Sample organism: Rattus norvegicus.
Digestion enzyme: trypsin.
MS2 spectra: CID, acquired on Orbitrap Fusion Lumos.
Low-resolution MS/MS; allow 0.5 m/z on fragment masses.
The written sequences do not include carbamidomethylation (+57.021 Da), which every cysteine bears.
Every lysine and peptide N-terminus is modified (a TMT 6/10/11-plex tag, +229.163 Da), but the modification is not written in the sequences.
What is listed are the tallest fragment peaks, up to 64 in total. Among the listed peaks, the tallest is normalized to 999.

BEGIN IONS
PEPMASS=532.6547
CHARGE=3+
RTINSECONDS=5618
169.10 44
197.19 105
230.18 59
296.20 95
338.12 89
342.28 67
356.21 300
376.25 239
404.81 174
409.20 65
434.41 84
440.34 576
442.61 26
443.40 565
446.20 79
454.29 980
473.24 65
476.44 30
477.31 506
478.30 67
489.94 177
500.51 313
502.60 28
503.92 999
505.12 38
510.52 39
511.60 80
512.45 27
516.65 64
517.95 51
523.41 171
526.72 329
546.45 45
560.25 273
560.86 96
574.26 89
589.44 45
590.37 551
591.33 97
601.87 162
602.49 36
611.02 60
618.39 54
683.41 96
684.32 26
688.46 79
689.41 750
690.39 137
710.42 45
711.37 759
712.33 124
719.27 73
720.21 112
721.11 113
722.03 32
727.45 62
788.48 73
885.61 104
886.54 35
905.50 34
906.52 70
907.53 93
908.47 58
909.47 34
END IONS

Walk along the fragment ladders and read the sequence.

The precursor ion at m/z 532.6547 carries charge 3+, so its neutral mass is 1594.942 Da.

Start at 19.018 (water plus a proton) and follow the y series from the C-terminus:
y1 376.25: +357.23 = K(+229.16)
y2 477.31: +101.06 = T
y3 590.37: +113.06 = L/I
y4 689.41: +99.04 = V
y5 788.48: +99.07 = V
y6 885.61: +97.13 = P
The whole peptide (MH+) lies 710.34 above the last y ion, matching a gap of unknown composition

b ions: N-terminus first, starting mass one proton (1.007):
b? 574.26: +573.25 = a gap of unknown composition
b? 711.37: +137.11 = H
b? 907.53: +196.16 = perhaps P + V (order unknown)

Putting the steps together: <gap 573.25>HPVVLTK. This is not a full sequence. Mass does not tell L from I, so L stands for either.

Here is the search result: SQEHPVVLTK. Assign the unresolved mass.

The gap of 573.25 is (+229.16)-SQE, calculated 573.296.
The whole peptide comes to 1594.945 Da, against 1594.942 measured.

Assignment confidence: 0.99
Labelled peaks: b4^2 at 356.21, y1 at 376.25, b5^2 at 404.81, y6-H2O^2 at 434.41, y6^2 at 443.40, b6^2 at 454.29, y2 at 477.31, y2 iso1 at 478.30, b7^2 at 503.92, prec-H2O^3 at 526.72, b8^2 at 560.25, b3 at 574.26, y3 at 590.37, y3 iso1 at 591.33, b9-H2O^2 at 601.87, b9^2 at 611.02, y4 at 689.41, y4 iso1 at 690.39, b4 at 711.37, b4 iso1 at 712.33, y5 at 788.48, y6 at 885.61, y6 iso1 at 886.54, b6 at 907.53, b6 iso1 at 908.47